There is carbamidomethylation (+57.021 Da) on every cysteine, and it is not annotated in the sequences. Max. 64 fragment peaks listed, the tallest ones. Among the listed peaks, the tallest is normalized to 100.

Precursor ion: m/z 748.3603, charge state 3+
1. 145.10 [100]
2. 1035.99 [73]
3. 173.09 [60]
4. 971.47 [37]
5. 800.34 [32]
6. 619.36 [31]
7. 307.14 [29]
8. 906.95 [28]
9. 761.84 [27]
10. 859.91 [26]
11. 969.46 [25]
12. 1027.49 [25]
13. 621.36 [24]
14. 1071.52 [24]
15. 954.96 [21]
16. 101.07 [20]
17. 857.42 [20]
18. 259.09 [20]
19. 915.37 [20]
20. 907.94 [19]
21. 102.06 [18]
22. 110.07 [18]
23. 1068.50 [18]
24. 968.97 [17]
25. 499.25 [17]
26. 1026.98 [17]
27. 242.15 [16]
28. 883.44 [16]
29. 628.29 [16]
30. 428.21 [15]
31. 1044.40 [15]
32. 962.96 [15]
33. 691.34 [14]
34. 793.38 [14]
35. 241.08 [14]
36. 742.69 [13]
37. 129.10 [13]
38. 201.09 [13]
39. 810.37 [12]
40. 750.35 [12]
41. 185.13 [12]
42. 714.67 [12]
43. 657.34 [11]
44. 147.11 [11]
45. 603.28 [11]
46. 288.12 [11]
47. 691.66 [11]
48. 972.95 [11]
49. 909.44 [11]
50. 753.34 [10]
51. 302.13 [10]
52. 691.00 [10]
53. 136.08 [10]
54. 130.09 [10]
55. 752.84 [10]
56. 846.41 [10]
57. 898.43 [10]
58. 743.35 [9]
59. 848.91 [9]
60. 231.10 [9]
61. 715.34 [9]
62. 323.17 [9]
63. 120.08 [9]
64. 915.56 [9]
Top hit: TAEEVEEEERDRIPGPVCK (prob. 90%)
Mods: only the fixed ones | Monoisotopic mass: 2242.0536 Da | Precursor mass error: +2.4 ppm | Matched intensity: 55% | Species: Homo sapiens | Order taken from the database: E6-I13, P14-V17
Peak annotations: imm(E) at 102.06 | y1-18 at 129.10 | y1-17 at 130.09 | a2 at 145.10 | y1 at 147.11 | b2 at 173.09 | int AE at 201.09 | int EE-28 at 231.10 | int EE-18 at 241.08 | int EE at 259.09 | b3 at 302.13 | y2 at 307.14 | y6 at 657.34 | y17(3+) at 691.00 | y17(3+) isotope at 691.34 | y18(3+) at 714.67 | precursor-17(3+) at 742.69 | y14-17(2+) at 848.91 | y14(2+) at 857.42 | y15-17(2+) at 898.43 | y15(2+) at 906.95 | y16-17(2+) at 962.96 | b17(2+) at 968.97 | b17(2+) isotope at 969.46 | y16(2+) at 971.47 | y17-18(2+) at 1026.98 | y17-17(2+) at 1027.49 | y17(2+) at 1035.99 | y18(2+) at 1071.52

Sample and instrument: Taxonomy: Homo sapiens. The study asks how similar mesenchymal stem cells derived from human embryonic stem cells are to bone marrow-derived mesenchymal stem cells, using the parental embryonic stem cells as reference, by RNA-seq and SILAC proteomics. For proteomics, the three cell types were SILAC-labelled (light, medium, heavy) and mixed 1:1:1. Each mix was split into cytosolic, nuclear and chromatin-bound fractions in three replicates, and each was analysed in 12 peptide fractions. The sample: material: cultured cells; method: SILAC triplex (light, medium, heavy), Q Exactive HCD DDA; mixed cell types: embryonic stem cells, embryonic stem cell-derived MSC, bone marrow-derived MSC; extract: chromatin-bound protein fraction; fraction: 1. Fragmentation | HCD.